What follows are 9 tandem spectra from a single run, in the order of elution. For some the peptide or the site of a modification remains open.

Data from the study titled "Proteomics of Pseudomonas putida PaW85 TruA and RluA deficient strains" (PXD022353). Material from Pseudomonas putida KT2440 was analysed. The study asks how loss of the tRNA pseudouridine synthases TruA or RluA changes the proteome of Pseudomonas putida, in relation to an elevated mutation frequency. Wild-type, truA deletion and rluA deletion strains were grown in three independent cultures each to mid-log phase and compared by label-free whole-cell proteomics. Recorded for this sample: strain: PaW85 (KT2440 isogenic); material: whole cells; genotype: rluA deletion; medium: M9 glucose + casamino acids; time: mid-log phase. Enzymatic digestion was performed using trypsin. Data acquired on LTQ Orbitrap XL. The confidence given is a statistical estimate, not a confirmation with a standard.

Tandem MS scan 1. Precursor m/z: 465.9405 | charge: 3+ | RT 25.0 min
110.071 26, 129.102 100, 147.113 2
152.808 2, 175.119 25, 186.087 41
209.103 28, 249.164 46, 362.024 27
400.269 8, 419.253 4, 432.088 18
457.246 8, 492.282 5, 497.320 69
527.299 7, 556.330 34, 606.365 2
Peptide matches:
1. GQVKAESAKPPKR: confident
Modifications: none
Elemental formula: C60H106N20O18
Cleavages seen: 6 of 12
Organism: Pseudomonas putida
Order not shown by the fragments: G1-Q2, A5-K9, P11-K12
Fragment assignments:
| m/z | ion |
|---|---|
| 175.119 | y(1)+ +R |
| 400.269 | y(3)+ +PK |
| 497.320 | y(4)+ +P |
| 249.164 | y(4)++ |
| 492.282 | y(9)++ |
| 556.330 | y(10)++ +K |
| 186.087 | b(2)+ +GQ |

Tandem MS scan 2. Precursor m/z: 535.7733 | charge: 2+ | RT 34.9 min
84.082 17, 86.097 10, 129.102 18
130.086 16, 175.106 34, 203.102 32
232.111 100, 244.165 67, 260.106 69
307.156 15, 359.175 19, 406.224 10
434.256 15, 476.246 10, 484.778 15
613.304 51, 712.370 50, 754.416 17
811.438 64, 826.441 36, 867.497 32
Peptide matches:
1. C(cam)VVVHEATR: confident
Modifications: carbamidomethylation on C1
Elemental formula: C44H75N15O14S
Cleavages seen: 4 of 8
Order not shown by the fragments: C1-V2, E6-R9
Fragment assignments:
| m/z | ion |
|---|---|
| 476.246 | y(4)+ |
| 613.304 | y(5)+ +H |
| 307.156 | y(5)++ |
| 712.370 | y(6)+ +V |
| 811.438 | y(7)+ +V |
| 406.224 | y(7)++ |
| 260.106 | b(2)+ +C(cam)V |
| 359.175 | b(3)+ +V |
| 232.111 | a(2)+ |

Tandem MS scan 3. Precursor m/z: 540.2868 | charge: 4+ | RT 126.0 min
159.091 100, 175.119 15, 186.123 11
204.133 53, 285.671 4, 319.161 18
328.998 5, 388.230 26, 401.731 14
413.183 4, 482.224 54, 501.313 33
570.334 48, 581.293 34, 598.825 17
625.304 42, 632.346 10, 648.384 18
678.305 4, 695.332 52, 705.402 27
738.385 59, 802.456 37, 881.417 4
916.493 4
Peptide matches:
1. KMGKNPIVVNDC(cam)PGFLVNR: fairly confident
Modifications: carbamidomethylation on C12
Elemental formula: C94H156N28O26S2
Cleavages seen: 7 of 18
Organism: Pseudomonas putida
Order not shown by the fragments: K1-D11, V17-N18
Fragment assignments:
| m/z | ion |
|---|---|
| 175.119 | y(1)+ +R |
| 388.230 | y(3)+ +VN |
| 501.313 | y(4)+ +L |
| 648.384 | y(5)+ +F |
| 705.402 | y(6)+ +G |
| 802.456 | y(7)+ +P |
| 401.731 | y(7)++ |
| 598.825 | b(11)++ |

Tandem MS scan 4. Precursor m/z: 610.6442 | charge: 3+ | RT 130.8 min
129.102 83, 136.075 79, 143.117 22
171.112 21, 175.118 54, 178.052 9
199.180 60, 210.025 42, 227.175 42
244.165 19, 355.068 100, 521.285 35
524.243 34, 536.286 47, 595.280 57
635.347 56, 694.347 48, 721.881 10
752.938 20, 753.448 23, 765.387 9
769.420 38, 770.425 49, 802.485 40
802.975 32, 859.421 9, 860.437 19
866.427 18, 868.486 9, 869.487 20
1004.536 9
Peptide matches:
1. LHEVGVPTMTAVAYGER: confident
Modifications: none
Elemental formula: C80H128N22O25S
Cleavages seen: 8 of 16
Organism: Pseudomonas putida
Order not shown by the fragments: L1-G5, P7-M9, Y14-E16
Fragment assignments:
| m/z | ion |
|---|---|
| 175.118 | y(1)+ +R |
| 524.243 | y(4)+ +YGE |
| 595.280 | y(5)+ +A |
| 694.347 | y(6)+ +V |
| 765.387 | y(7)+ +A |
| 866.427 | y(8)+ +T |
| 536.286 | b(5)+ |
| 635.347 | b(6)+ +V |
| 136.075 | imm(Y) |

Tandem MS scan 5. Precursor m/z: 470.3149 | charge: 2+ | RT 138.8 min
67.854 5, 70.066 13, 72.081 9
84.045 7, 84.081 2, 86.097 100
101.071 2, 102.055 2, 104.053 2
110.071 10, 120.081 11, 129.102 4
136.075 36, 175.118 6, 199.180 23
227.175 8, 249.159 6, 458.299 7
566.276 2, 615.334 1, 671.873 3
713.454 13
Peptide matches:
1. ILAALPTIK: fairly confident
Modifications: none
Elemental formula: C45H82N10O11
Cleavages seen: 2 of 8
Organism: Pseudomonas putida
Order not shown by the fragments: A3-L5, P6-K9
Fragment assignments:
| m/z | ion |
|---|---|
| 458.299 | y(4)+ |
| 713.454 | y(7)+ +AAL |
| 227.175 | b(2)+ +IL |
| 129.102 | y(1)-H2O+ |
| 199.180 | a(2)+ |
| 70.066 | imm(P) |
| 84.081 | imm(K-NH3) |
| 86.097 | imm(L/I) |

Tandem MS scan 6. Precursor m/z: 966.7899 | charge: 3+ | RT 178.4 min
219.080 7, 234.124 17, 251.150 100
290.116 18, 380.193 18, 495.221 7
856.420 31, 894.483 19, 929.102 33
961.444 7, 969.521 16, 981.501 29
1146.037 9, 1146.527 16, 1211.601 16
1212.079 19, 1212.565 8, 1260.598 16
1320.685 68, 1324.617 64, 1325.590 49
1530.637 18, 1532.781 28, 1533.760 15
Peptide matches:
1. LHEDINLTSVFVTHDQEEAMEVADR: tentative
Fragment assignments:
| m/z | ion |
|---|---|
| 1530.637 | y(13)+ |
| 1146.037 | y(20)++ |
| 1324.617 | y(23)++ +EDI |
| 929.102 | y(24)+++ +H |
| 251.150 | b(2)+ +LH |
| 380.193 | b(3)+ +E |
| 495.221 | b(4)+ +D |
| 1146.527 | b(20)-H2O++ |
| 1260.598 | b(22)-H2O++ |

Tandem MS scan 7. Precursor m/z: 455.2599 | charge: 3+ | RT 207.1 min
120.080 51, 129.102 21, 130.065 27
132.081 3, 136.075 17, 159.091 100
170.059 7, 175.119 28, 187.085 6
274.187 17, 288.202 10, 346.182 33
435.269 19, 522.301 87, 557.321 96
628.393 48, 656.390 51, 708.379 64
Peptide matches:
1. RVMLGVWSFLR: confident
Modifications: none
Elemental formula: C64H102N18O13S
Cleavages seen: 6 of 10
Organism: Pseudomonas putida
Order not shown by the fragments: R1-G5
Fragment assignments:
| m/z | ion |
|---|---|
| 175.119 | y(1)+ +R |
| 288.202 | y(2)+ +L |
| 435.269 | y(3)+ +F |
| 522.301 | y(4)+ +S |
| 708.379 | y(5)+ +W |
| 557.321 | b(5)+ |
| 656.390 | b(6)+ +V |
| 346.182 | y(5)-NH3++ |
| 120.080 | b(2)-NH3++ |
| 628.393 | a(6)+ |
| 159.091 | imm(W) |

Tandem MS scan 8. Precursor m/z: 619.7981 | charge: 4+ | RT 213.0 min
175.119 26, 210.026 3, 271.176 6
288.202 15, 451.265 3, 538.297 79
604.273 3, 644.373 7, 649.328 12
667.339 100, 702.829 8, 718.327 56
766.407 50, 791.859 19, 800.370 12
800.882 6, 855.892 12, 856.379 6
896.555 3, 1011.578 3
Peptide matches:
1. SDKLNYDFHSVEFQVESYLR: fairly confident
Modifications: none
Elemental formula: C112H162N28O36
Cleavages seen: 9 of 19
Organism: Pseudomonas putida
Order not shown by the fragments: S1-S10, V11-E12
Fragment assignments:
| m/z | ion |
|---|---|
| 175.119 | y(1)+ +R |
| 288.202 | y(2)+ +L |
| 451.265 | y(3)+ +Y |
| 538.297 | y(4)+ +S |
| 667.339 | y(5)+ +E |
| 766.407 | y(6)+ +V |
| 604.273 | b(10)++ |
| 718.327 | b(12)++ +VE |
| 791.859 | b(13)++ +F |
| 855.892 | b(14)++ +Q |
| 271.176 | y(2)-NH3+ |
| 649.328 | y(5)-H2O+ |

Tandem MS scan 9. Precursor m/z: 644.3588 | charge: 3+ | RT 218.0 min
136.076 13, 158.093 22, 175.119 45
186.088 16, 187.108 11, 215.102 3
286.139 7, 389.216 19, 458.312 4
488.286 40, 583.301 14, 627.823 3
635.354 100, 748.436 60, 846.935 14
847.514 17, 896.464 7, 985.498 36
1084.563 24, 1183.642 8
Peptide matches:
1. NASAALKDVDVVIFVVDR: fairly confident
Modifications: none
Elemental formula: C86H143N23O27
Cleavages seen: 8 of 17
Organism: Pseudomonas putida
Order not shown by the fragments: N1-A2, S3-D10, V16-D17
Fragment assignments:
| m/z | ion |
|---|---|
| 175.119 | y(1)+ +R |
| 389.216 | y(3)+ +VD |
| 488.286 | y(4)+ +V |
| 635.354 | y(5)+ +F |
| 748.436 | y(6)+ +I |
| 847.514 | y(7)+ +V |
| 186.088 | b(2)+ +NA |
| 985.498 | b(10)+ |
| 1084.563 | b(11)+ +V |
| 1183.642 | b(12)+ +V |
| 158.093 | a(2)+ |
| 187.108 | internal DV-CO |
| 215.102 | internal DV |